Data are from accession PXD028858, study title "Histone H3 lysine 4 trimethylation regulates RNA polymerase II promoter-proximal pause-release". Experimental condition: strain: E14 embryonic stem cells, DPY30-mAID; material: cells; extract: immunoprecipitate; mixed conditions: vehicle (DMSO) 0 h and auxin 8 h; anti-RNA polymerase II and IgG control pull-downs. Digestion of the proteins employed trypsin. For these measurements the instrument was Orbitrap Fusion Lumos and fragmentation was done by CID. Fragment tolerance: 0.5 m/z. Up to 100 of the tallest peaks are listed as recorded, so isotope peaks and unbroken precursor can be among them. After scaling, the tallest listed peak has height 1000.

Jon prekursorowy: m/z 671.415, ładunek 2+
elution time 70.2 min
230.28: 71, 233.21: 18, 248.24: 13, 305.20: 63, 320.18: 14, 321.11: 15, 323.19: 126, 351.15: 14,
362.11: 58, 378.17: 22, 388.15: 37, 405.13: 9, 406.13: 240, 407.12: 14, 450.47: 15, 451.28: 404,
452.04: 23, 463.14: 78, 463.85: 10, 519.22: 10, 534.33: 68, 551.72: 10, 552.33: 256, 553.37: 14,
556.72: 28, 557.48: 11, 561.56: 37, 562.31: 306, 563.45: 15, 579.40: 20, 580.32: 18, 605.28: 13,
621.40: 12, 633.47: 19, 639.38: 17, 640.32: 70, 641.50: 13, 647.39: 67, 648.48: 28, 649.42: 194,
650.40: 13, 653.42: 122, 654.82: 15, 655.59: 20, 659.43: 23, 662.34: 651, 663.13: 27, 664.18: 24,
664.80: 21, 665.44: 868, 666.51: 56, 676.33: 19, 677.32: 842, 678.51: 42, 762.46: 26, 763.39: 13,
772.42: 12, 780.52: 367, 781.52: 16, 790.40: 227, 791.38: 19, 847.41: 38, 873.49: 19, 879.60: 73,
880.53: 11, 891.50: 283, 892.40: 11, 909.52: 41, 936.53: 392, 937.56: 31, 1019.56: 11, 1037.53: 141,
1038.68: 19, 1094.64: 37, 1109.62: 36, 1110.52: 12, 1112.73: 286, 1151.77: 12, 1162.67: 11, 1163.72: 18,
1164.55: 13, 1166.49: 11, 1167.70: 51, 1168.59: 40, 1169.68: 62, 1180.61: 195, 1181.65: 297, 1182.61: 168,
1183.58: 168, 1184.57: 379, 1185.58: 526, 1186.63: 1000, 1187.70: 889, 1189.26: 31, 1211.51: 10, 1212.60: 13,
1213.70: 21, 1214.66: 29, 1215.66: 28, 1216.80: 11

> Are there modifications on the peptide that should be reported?
Yes (a TMTpro tag on the N-terminus and a TMTpro tag on K7).

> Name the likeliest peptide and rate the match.
[+304.2071]-TGVSLEK[+304.2071]
Estimated probability: 0.95

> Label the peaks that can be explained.
m/z 451.28: y1 +K[+304.2071]
m/z 780.52: y4 +SLE
m/z 879.60: y5 +V
m/z 936.53: y6 +G
m/z 406.13: b1 +[+304.2071]-T
m/z 463.14: b2 +G
m/z 562.31: b3 +V
m/z 649.42: b4 +S
m/z 891.50: b6 +LE
m/z 378.17: a1
m/z 534.33: a3
m/z 662.34: precursor-H2O²⁺
m/z 407.12: b1 isotope
m/z 563.45: b3 isotope
m/z 650.40: b4 isotope
m/z 781.52: y4 isotope
m/z 880.53: y5 isotope
m/z 892.40: b6 isotope
m/z 937.56: y6 isotope